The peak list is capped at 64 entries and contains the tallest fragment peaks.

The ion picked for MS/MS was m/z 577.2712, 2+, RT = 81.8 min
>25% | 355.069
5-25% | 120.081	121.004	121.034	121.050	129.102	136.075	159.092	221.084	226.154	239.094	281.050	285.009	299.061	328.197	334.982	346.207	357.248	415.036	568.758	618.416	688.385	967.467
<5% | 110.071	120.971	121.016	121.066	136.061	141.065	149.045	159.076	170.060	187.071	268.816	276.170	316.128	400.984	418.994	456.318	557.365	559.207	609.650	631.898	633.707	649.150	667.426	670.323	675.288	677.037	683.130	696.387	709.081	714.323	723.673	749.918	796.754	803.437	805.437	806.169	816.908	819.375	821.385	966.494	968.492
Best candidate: WEQEGVFKM (high, 85%)
Modified residues: none | Elemental formula: C53H76N12O15S | Error: +0.4 ppm | Intensity explained: 8% | Bonds covered: 2 of 8 | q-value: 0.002
Peak identities:
967.47  y8
316.13  b2
821.39  y7-NH3
568.76  parent-NH3^2+
120.08  imm(F)
159.09  imm(W)
Probably mixed in: GEYDMTVPKL (2+, m/z 576.78): b2 187.07, y3 357.25, y4 456.32, y5 557.37, y7 803.44, y8 966.49

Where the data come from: Sampled organism(s): Homo sapiens. Conditions of this sample: strain: CAMA-1; material: cell line; health: breast adenocarcinoma (HR+); treatment: abemaciclib. The experiment did not involve protease digestion of the sample. The spectra were recorded on LTQ FT.